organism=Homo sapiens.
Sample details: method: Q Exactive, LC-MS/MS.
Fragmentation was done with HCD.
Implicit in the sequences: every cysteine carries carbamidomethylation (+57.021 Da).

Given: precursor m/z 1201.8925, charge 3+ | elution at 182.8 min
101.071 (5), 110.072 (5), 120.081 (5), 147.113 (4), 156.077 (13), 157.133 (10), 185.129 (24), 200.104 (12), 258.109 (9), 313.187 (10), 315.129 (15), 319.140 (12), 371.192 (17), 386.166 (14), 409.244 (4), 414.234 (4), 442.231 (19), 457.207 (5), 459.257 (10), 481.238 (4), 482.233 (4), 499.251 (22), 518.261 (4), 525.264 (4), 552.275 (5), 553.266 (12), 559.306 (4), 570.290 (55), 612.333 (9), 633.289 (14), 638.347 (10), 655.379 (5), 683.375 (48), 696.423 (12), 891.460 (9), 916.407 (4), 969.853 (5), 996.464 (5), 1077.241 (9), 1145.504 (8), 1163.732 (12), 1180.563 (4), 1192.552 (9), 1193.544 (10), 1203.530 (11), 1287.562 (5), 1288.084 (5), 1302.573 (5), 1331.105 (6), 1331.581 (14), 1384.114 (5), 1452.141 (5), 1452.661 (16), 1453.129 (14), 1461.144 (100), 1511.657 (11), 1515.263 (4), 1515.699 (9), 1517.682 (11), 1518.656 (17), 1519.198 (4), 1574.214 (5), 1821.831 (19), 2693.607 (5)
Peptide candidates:
* ALADAQIPYSAVDQACVGYVFGDSTCGQRAIYH: 0.90
Elemental formula: C157H235N43O51S2
Precursor error: -0.1 ppm
Matched intensity: 63%
Bonds covered: 12 of 32
Species: Homo sapiens
Residues the ladder does not order: A1-L2, A3-D4, P8-Y9, A11-V20, F21-D23, T25-I31
Labelled peaks: 1461.14 y26++; 570.29 b6; 683.38 b7; 185.13 b2; 442.23 b5; 371.19 b4; 1452.66 y26-NH3++; 315.13 internal DAQ; 386.17 internal ADAQ; 633.29 internal PYSAVD; 156.08 y1; 319.14 y2; 553.27 y9++; 200.10 internal AQ; 1511.66 y13; 1517.68 y27++; 313.19 internal AQI; 157.13 a2; 1192.55 y10; 258.11 internal ADA; 1331.11 y24++; 552.28 b6-H2O; 110.07 imm. H; 101.07 imm. Q; 120.08 imm. F; 655.38 a7; 1287.56 y23++; 1452.14 y26-H2O++; 414.23 a5; 518.26 internal PYSAV